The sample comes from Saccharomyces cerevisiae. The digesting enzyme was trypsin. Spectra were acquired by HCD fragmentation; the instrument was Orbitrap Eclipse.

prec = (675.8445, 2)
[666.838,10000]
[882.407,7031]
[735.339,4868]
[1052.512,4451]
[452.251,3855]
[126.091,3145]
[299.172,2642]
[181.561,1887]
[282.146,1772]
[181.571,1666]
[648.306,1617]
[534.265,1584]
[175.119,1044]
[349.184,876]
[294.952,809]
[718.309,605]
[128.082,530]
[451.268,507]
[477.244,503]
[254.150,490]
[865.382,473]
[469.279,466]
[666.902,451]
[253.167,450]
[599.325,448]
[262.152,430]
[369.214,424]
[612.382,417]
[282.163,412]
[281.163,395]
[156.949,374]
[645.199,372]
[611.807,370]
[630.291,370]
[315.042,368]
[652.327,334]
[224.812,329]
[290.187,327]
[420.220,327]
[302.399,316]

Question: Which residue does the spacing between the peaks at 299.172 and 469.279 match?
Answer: The residue matching the gap of 170.107 is lysine (K) with acetylation, residue mass 170.106.

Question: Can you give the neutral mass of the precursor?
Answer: Taking the proton mass 1.00728 off the m/z and then multiplying by 2 gives 1349.674 Da.

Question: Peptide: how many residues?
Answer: It contains 12 residues.

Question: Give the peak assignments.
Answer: y1 at 175.12; y2 at 262.15; y3 at 349.18; y4 at 420.22; y5 at 477.24; y6 at 534.27; y7 at 648.31; y8 at 735.34; y9 at 882.41; y10 at 1052.51; y11 2+ at 611.81; b2 at 299.17; b3 at 469.28; y7-H2O at 630.29; y8-NH3 at 718.31; y9-NH3 at 865.38; b2-H2O at 281.16; b2-NH3 at 282.15; b3-H2O at 451.27; b3-NH3 at 452.25; b4-NH3 at 599.33; precursor-H2O 2+ at 666.84; immonium K(ac)-NH3 at 126.09

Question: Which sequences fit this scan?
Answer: QK[Acetyl]K[Acetyl]FSNGGASSR
How sure: highly likely

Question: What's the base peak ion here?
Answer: What appears at m/z 666.838 is precursor-H2O 2+, namely the whole peptide after loss of water.

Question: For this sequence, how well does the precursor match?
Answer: Calc. m/z 675.8417, error +4.2 ppm.

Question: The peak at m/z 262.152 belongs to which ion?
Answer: The ion at m/z 262.152 is y2, corresponding to the last 2 residues (SR), charge 1+.

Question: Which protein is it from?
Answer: Golgi to ER traffic protein 2 (GET2, P40056), residues 18 to 29.